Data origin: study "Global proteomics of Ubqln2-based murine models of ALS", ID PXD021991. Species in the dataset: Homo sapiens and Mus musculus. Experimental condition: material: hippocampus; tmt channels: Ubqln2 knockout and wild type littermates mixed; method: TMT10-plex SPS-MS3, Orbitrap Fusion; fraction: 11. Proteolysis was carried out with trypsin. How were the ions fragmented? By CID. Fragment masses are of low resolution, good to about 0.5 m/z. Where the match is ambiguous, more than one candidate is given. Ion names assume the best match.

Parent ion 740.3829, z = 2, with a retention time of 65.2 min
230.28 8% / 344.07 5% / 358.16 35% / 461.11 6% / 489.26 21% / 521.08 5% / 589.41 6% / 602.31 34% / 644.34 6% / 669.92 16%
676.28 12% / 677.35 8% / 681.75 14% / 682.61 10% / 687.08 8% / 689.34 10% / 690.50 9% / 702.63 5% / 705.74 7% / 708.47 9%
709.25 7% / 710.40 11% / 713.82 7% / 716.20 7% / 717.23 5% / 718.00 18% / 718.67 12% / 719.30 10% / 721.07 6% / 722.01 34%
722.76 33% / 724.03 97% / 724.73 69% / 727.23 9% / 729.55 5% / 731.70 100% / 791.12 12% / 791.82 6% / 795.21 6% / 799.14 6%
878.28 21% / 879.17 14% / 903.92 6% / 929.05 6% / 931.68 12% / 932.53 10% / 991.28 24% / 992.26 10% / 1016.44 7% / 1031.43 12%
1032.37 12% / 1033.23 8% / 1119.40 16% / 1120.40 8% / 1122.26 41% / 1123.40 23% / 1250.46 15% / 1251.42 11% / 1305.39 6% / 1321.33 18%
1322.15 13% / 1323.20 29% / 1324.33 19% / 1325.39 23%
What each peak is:
* 791.12 = y6
* 878.28 = y7 +S
* 991.28 = y8 +L
* 1122.26 = y9 +M
* 358.16 = b1 +(tmt)-Q
* 489.26 = b2 +M
* 602.31 = b3 +L
* 689.34 = b4 +S
* 1119.40 = b8
* 1305.39 = b9 +W
* 344.07 = y2-NH3
* 461.11 = a2
* 731.70 = parent-H2O++
* 879.17 = y7 M+1
* 992.26 = y8 M+1
* 1120.40 = b8 M+1
* 1123.40 = y9 M+1
Likeliest peptide: (tmt)-QMLSNQTSWR
Assignment confidence: 99%
Modifications: a TMT 6/10/11-plex tag on the N-terminus; Theoretical neutral mass: 1478.7503 Da; Backbone bonds with an ion: 6 of 9; Neutral mass: 1478.751 Da